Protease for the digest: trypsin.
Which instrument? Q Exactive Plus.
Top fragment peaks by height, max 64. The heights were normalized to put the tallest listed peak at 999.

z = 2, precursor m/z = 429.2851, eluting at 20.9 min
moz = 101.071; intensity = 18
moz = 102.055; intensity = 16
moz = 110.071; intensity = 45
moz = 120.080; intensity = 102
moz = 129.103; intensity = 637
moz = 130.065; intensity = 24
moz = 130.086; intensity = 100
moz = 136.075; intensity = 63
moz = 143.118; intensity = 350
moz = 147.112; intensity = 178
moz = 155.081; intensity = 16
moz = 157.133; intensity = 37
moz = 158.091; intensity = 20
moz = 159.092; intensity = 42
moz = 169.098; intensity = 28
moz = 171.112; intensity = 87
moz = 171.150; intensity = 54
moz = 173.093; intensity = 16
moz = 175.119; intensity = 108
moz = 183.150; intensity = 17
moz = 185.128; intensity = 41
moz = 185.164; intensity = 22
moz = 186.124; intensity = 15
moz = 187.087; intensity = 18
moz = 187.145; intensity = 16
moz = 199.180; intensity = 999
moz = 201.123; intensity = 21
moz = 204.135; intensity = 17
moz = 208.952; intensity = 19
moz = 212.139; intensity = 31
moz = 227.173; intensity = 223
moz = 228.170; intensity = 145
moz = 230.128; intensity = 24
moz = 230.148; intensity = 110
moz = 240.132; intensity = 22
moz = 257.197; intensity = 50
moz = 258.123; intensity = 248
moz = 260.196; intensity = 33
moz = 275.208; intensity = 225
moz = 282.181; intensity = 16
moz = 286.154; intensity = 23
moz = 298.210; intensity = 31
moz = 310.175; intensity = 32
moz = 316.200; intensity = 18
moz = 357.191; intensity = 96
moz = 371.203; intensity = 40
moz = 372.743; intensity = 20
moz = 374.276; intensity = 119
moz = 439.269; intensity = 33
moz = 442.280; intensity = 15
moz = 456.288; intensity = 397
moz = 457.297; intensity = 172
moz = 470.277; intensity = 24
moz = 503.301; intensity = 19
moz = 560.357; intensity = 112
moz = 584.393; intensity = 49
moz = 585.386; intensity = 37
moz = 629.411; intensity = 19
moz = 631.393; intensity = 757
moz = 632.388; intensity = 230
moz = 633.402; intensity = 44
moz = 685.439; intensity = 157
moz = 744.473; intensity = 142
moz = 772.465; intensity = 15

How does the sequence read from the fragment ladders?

Charge 2+ and m/z 429.2851 put the neutral mass of the precursor at 856.556 Da.

From a start of water plus a proton (19.018), the y ions read from the C-terminal end:
y1 147.112: +128.094 = K
y2 275.208: +128.096 = K
y3 374.276: +99.068 = V
y4 560.357: +186.081 = W
y5 631.393: +71.036 = A
y6 744.473: +113.080 = L/I
Last y ion to whole peptide (MH+): 113.09 = L/I

b fragments, read from the N-terminus, starting with one proton (1.007):
b2 227.173: +226.166 = possibly L/I + L/I
b3 298.210: +71.037 = A

Peptide matched to the spectrum: LIAWVKK, computed mass 856.553 Da. The masses do not tell L from I, so that choice is not read from the ladders.

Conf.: confident, 99%
Peak labels: 147.112 [y1], 275.208 [y2], 374.276 [y3], 560.357 [y4], 631.393 [y5], 316.200 [y5++], 744.473 [y6], 372.743 [y6++], 227.173 [b2], 298.210 [b3], 129.103 [y1-H2O], 130.086 [y1-NH3], 257.197 [y2-H2O], 199.180 [a2], 157.133 [int(IA-CO)], 185.128 [int(IA)], 228.170 [int(VK)], 230.128 [int(AW-CO)], 258.123 [int(AW)], 286.154 [int(WV)], 357.191 [int(AWV)], 470.277 [int(IAWV)], 159.092 [Imm-W]